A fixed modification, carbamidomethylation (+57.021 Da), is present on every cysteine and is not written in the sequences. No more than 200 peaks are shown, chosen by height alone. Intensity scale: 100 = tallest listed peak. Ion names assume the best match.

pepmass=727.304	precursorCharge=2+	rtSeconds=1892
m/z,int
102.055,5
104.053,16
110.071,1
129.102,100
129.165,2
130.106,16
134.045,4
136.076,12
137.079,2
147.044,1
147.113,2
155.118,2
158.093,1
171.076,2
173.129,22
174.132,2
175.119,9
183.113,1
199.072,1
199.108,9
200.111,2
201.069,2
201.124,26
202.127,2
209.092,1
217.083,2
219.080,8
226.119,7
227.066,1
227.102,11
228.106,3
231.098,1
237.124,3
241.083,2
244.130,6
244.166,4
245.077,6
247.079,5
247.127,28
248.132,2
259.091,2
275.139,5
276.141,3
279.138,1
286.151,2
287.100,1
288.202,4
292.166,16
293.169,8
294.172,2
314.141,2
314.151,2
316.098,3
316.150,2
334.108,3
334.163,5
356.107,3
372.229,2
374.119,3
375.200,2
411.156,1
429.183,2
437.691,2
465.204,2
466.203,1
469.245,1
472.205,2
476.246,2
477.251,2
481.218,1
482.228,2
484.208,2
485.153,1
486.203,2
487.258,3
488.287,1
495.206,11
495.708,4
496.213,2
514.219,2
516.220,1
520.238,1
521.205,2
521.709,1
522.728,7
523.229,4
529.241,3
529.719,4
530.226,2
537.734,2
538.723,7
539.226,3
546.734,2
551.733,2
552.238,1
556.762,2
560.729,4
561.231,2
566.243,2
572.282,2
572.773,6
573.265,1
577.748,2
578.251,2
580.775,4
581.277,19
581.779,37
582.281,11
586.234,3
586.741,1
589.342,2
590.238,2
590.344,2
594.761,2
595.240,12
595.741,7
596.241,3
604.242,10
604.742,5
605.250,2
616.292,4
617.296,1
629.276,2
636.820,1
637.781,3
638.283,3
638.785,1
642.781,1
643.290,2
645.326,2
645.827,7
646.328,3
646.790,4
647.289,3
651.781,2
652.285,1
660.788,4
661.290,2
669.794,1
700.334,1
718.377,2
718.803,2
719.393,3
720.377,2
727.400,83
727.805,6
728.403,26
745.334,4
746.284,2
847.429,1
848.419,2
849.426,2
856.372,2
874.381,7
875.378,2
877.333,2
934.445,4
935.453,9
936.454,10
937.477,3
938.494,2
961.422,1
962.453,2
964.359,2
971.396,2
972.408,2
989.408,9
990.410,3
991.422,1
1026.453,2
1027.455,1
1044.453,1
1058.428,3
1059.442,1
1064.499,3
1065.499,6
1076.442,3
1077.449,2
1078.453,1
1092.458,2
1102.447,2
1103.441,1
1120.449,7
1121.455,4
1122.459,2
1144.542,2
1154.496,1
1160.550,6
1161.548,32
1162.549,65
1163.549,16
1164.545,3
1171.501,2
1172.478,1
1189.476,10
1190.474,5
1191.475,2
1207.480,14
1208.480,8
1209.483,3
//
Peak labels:
y1 +D	134.045
y2 +L	247.127
y3 +S	334.163
y4 +M	465.204
y11++	669.794
b2 +DK	244.130
b3 +K	372.229
b4 +D	487.258
b5 +E	616.292
b6 +E	745.334
b7 +E	874.381
b7++	437.691
b8 +D	989.408
b8++	495.206
b9 +M	1120.449
b9++	560.729
b10 +S	1207.480
b10++	604.242
b11++ +L	660.788
y3-H2O	316.150
b2-H2O	226.119
b2-NH3	227.102
b4-H2O	469.245
b7-H2O	856.372
b7-NH3++	429.183
b8-H2O	971.396
b8-H2O++	486.203
b9-H2O	1102.447
b10-H2O	1189.476
b10-H2O++	595.240
b11-H2O++	651.781
a9	1092.458
precursor-NH3++	718.803
DMS-H2O internal	316.098
DMS internal	334.108
DEE-H2O internal	356.107
DEE internal	374.119
imm(E)	102.055
imm(M)	104.053
b2-NH3 iso1	228.106
y2 iso1	248.132
b8++ iso1	495.708
b8++ iso2	496.213
b9++ iso1	561.231
b10-H2O++ iso1	595.741
b10-H2O++ iso2	596.241
b10++ iso1	604.742
b10++ iso2	605.250
b5 iso1	617.296
b11-H2O++ iso1	652.285
b11++ iso1	661.290
b7 iso1	875.378
b8-H2O iso1	972.408
b8 iso1	990.410
b9-H2O iso1	1103.441
b9 iso1	1121.455
b9 iso2	1122.459
b10-H2O iso1	1190.474
b10-H2O iso2	1191.475
b10 iso1	1208.480
b10 iso2	1209.483
ID: DKKDEEEDMSLD
Est. probability: 0.99
Elemental formula: C57H92N14O28S
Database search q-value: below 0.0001
Neutral mass: 1452.593 Da
Order not shown by the fragments: none
Probably mixed in: YKPESEELTAER (2+, m/z 726.36): y1 175.119, b2 292.166, y3 375.200, y4 476.246, y6 718.377, y8 934.445, y10 1160.550

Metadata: Species in the dataset: Homo sapiens and Mus musculus. Conditions of this sample: material: pancreatic islets. Enzymatic digestion was performed using trypsin. Note that the data were acquired on Q Exactive with HCD fragmentation.